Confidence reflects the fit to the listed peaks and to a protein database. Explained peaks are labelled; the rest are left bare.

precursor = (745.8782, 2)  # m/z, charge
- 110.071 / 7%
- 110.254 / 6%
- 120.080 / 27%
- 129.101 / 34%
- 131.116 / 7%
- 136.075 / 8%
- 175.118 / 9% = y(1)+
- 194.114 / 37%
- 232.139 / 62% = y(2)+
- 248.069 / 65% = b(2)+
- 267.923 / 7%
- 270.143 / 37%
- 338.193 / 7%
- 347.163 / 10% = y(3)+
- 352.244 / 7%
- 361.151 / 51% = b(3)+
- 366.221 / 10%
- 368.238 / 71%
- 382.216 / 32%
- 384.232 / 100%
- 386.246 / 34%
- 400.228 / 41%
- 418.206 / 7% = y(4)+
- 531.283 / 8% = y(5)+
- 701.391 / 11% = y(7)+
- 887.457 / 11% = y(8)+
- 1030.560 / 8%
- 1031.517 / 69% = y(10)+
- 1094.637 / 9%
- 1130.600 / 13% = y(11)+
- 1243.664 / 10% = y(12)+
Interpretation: SC(cam)LVSGWGLLAN(deam)GR 0.99
Elemental formula: C64H103N19O20S; Monoisotopic mass: 1489.7347 Da; Mass error: +4.8 ppm; Share of listed intensity explained: 40%; Protein match: Kallikrein-4 (KLK4, Q9Y5K2); Position in protein: 147-160; Species: Homo sapiens; Observed mass: 1489.742 Da

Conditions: Taxonomy: Homo sapiens. The peptide ions were fragmented by HCD.